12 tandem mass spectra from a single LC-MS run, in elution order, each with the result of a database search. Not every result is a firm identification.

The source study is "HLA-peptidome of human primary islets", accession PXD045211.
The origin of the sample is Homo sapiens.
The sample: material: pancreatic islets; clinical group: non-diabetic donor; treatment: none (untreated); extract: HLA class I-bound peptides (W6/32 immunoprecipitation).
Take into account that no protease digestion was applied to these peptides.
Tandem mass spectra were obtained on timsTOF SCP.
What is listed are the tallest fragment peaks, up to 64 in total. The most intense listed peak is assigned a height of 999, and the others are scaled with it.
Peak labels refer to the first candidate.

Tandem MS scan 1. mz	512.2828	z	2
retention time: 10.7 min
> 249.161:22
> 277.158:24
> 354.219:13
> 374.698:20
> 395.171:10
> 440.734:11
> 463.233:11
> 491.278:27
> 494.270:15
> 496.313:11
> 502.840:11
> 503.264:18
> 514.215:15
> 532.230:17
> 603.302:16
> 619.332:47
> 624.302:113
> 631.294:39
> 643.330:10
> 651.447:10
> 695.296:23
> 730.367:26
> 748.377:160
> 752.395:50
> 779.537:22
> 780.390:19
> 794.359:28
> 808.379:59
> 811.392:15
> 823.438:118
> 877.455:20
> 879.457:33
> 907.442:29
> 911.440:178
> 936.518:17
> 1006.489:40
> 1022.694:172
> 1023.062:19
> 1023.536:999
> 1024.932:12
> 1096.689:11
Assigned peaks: {"y6": 624.30, "y7": 752.40, "y8": 823.44, "y9": 936.52, "b8": 748.38, "b8^2": 374.70, "b9": 877.46, "b8-H2O": 730.37, "prec-H2O^2": 503.26}
Peptide: SLAKGGFSEK (prob. 0.95)

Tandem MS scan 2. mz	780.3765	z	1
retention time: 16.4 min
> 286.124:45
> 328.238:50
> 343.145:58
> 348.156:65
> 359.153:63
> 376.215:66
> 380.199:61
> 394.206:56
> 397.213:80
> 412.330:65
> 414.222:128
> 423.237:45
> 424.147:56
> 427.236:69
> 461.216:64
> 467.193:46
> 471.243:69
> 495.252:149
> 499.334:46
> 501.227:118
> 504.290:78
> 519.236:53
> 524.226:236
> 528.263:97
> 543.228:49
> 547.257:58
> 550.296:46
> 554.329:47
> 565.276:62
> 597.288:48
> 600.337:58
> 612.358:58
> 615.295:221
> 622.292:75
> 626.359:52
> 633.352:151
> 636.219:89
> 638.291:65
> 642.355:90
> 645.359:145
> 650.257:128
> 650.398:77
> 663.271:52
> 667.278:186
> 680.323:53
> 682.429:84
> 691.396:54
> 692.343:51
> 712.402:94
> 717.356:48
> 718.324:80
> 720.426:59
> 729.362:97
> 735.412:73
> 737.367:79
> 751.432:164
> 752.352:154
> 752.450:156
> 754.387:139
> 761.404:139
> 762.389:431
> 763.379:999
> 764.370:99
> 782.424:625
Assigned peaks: {"y5": 495.25, "b3": 286.12, "b4": 414.22, "b5": 471.24, "b6": 528.26, "b7": 615.30, "b7-H2O": 597.29}
Peptide: GPMKGGSF (prob. 0.95)

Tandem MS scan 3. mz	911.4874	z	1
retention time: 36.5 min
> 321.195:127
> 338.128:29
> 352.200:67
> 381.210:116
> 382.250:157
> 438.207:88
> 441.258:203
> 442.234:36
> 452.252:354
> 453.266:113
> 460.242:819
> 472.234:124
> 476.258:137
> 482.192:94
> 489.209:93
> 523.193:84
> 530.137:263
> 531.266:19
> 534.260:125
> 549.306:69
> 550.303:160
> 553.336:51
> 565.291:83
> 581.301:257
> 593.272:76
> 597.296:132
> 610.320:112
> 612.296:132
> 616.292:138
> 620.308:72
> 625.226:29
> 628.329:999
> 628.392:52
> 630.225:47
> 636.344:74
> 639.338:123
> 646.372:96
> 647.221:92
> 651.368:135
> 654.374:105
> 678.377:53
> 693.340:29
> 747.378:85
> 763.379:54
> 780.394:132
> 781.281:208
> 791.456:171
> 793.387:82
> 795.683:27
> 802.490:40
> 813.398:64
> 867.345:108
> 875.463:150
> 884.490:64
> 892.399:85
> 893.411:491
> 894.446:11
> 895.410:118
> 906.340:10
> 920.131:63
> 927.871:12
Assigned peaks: {"y5": 460.24, "y6": 531.27, "y7": 628.33, "b4": 381.21, "b5": 452.25, "b6": 549.31, "b7": 636.34, "b9": 780.39, "y5-H2O": 442.23, "y7-H2O": 610.32, "prec-NH3": 894.45}
Peptide: SPVPAPSSGL (prob. 0.95)

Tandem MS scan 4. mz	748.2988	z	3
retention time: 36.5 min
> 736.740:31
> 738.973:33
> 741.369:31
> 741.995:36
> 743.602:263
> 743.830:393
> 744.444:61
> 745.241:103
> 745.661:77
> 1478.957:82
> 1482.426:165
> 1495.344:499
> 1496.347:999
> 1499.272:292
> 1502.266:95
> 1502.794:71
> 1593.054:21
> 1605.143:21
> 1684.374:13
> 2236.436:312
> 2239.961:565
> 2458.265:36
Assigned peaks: none made
Peptide: not identified

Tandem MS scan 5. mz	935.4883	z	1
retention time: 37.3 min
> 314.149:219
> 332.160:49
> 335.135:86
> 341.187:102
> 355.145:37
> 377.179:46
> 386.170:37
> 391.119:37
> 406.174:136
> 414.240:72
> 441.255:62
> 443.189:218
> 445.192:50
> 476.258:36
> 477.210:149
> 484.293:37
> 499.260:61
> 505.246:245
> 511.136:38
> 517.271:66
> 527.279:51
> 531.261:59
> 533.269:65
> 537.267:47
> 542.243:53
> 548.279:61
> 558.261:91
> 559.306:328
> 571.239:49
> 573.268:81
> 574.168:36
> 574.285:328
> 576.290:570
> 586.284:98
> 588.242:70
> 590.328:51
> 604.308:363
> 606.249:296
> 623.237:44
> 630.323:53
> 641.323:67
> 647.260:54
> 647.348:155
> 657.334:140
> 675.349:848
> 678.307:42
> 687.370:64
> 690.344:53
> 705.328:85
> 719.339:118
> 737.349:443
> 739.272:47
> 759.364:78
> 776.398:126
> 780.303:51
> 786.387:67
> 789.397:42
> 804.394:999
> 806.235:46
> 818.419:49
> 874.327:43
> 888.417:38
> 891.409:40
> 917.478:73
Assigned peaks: {"y6": 517.27, "y7": 574.29, "y8": 737.35, "b5": 476.26, "b6": 533.27, "b7": 604.31, "b8": 675.35, "b9": 804.39, "y6-H2O": 499.26, "y8-H2O": 719.34, "y9-H2O": 818.42, "b8-H2O": 657.33, "b9-H2O": 786.39, "a8": 647.35, "a9": 776.40, "prec-H2O": 917.48, "internal YGGG": 335.14, "internal VYGG": 377.18}
Peptide: VVYGGGAAEI (prob. 0.98)

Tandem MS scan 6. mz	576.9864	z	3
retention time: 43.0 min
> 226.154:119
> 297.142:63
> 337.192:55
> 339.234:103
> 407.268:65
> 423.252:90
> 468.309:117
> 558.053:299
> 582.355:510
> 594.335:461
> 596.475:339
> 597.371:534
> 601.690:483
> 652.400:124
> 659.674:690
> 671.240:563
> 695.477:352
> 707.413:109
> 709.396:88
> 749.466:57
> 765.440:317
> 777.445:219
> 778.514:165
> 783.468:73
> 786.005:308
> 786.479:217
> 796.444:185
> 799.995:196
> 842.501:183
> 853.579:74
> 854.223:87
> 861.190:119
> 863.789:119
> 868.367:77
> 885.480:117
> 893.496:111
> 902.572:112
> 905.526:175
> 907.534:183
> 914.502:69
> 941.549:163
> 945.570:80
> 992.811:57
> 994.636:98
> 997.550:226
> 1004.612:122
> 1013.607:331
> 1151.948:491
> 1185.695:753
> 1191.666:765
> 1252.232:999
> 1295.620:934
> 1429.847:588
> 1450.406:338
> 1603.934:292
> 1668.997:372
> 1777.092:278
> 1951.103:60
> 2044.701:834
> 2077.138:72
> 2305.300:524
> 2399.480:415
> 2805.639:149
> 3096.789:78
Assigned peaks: none made
Peptide: unassigned

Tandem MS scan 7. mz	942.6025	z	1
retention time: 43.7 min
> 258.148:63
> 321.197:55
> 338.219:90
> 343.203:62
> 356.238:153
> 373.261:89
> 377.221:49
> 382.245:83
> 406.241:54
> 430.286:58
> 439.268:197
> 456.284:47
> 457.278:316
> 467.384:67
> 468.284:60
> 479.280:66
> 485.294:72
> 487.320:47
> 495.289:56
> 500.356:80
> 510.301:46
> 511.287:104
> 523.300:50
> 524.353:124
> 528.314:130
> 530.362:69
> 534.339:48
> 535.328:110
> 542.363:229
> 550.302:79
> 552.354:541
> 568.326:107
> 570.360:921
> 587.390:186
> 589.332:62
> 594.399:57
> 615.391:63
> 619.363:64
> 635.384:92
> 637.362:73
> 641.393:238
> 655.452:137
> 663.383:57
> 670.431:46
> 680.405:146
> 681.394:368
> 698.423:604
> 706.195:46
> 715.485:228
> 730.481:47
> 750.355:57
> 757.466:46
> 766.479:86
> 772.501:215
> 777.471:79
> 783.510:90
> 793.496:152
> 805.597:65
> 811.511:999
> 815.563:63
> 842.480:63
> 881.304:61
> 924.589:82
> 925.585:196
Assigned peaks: {"y3": 373.26, "y5": 587.39, "y6": 715.49, "y7": 772.50, "b4": 356.24, "b5": 457.28, "b6": 570.36, "b7": 698.42, "b8": 811.51, "b4-H2O": 338.22, "b5-H2O": 439.27, "b6-H2O": 552.35, "b7-H2O": 680.41, "b7-NH3": 681.39, "b8-H2O": 793.50, "a6": 542.36, "a7": 670.43, "a8": 783.51, "prec-H2O": 924.59, "prec-NH3": 925.59, "internal TIQ": 343.20, "internal TIQI": 456.28}
Peptide: GLGKTIQII (prob. 0.98)

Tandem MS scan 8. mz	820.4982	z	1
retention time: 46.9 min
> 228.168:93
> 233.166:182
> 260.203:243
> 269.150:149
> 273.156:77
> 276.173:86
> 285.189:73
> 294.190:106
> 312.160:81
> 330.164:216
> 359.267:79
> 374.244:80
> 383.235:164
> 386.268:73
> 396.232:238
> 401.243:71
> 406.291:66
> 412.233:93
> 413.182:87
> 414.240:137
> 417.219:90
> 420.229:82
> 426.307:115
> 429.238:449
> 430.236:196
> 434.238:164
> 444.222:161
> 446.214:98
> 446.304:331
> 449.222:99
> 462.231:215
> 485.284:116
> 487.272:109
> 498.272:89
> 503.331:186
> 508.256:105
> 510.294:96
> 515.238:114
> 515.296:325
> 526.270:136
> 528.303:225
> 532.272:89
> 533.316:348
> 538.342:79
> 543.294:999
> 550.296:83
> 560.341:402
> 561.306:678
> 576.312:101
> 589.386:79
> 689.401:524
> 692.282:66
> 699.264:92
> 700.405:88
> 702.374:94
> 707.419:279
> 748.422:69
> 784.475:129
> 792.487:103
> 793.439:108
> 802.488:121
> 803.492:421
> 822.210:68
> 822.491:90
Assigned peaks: {"y2": 260.20, "y3": 359.27, "y4": 446.30, "y5": 503.33, "y6": 560.34, "y7": 707.42, "b5": 462.23, "b6": 561.31, "b7": 689.40, "b5-H2O": 444.22, "b6-H2O": 543.29, "a2": 233.17, "a5": 434.24, "a6": 533.32, "prec-H2O": 802.49, "prec-NH3": 803.49, "internal VK": 228.17}
Peptide: LFGGSVKL (prob. 0.95)

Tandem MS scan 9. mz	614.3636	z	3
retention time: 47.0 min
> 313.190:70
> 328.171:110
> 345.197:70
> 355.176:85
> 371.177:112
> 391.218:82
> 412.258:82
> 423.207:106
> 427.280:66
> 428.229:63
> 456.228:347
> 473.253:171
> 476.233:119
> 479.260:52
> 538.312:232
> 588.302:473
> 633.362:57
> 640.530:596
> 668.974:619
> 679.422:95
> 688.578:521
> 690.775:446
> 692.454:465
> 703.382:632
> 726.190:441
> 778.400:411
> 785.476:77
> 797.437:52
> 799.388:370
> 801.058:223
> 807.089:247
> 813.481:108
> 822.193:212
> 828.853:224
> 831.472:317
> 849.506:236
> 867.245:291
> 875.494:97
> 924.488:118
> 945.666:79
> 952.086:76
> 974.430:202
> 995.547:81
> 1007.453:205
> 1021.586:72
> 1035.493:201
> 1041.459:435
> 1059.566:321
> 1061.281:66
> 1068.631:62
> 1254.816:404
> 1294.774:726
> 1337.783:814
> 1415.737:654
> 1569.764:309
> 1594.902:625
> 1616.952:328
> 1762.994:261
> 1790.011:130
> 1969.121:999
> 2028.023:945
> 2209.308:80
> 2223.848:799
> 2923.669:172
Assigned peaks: none made
Peptide: no confident match

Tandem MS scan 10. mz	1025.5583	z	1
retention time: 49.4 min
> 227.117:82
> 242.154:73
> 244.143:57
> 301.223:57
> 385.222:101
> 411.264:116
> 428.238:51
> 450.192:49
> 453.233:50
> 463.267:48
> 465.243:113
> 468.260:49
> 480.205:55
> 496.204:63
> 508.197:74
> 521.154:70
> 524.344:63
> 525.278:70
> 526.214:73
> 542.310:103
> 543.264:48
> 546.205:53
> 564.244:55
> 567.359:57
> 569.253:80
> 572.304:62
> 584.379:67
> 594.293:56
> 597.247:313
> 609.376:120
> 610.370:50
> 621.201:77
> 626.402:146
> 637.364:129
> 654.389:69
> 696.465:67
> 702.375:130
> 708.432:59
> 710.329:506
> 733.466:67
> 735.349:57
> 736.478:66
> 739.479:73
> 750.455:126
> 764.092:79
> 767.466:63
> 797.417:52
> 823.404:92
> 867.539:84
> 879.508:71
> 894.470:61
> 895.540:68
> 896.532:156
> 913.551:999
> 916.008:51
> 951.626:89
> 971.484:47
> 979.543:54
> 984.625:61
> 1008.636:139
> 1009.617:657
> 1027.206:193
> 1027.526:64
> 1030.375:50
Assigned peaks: {"y8": 896.53, "b4": 526.21, "b5": 597.25, "b6": 710.33, "b7": 823.40, "b8": 894.47, "y8-NH3": 879.51, "b4-H2O": 508.20, "a5": 569.25}
Peptide: EQMHALLAI (prob. 0.90)

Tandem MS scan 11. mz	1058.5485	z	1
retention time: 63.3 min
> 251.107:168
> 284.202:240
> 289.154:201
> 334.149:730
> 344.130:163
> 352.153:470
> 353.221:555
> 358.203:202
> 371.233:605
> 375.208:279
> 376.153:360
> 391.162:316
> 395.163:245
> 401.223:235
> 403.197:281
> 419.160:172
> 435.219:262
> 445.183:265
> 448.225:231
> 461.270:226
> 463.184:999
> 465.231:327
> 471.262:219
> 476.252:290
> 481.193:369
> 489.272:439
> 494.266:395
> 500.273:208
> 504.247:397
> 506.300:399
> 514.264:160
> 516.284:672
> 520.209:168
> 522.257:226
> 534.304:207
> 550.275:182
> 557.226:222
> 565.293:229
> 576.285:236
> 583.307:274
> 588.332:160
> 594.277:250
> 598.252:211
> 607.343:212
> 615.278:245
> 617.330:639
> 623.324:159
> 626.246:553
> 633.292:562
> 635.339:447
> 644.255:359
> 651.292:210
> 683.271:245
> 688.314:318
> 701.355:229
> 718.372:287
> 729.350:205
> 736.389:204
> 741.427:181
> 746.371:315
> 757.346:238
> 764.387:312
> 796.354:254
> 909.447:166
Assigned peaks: {"y5": 688.31, "b3": 284.20, "b4": 371.23, "b5": 534.30, "b6": 635.34, "b7": 764.39, "y6-H2O": 757.35, "b4-H2O": 353.22, "b5-H2O": 516.28, "b6-H2O": 617.33, "b7-H2O": 746.37, "b8-H2O": 909.45, "a5": 506.30, "a6": 607.34, "a7": 736.39, "internal SYT": 352.15, "internal ISYT": 465.23, "internal SYTE": 481.19, "internal YTEY": 557.23}
Peptide: GLISYTEYL (prob. 0.95)

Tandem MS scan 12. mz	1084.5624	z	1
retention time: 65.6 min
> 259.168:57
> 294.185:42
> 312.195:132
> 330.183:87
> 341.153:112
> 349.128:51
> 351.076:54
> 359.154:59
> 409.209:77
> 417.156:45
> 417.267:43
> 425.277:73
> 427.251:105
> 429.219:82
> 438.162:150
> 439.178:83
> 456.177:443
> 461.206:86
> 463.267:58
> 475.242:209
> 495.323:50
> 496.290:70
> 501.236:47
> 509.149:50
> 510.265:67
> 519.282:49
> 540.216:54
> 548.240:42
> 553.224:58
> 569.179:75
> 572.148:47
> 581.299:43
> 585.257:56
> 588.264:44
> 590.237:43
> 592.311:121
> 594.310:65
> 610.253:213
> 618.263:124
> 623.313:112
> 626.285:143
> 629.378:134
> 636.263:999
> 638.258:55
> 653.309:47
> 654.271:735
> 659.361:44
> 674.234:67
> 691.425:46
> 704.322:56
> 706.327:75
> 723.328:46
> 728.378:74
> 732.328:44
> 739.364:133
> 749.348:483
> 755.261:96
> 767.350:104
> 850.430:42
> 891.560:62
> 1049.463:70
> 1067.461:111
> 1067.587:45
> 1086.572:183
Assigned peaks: {"y6": 629.38, "b3": 341.15, "b4": 456.18, "b5": 553.22, "b6": 654.27, "b7": 767.35, "b6-H2O": 636.26, "b7-H2O": 749.35, "a6": 626.29, "a7": 739.36, "internal PTL-H2O": 294.19, "internal PTL": 312.20, "internal PTLL": 425.28}
Peptide: [Gln->pyro-Glu]-QQTDPTLLSV (prob. 0.95)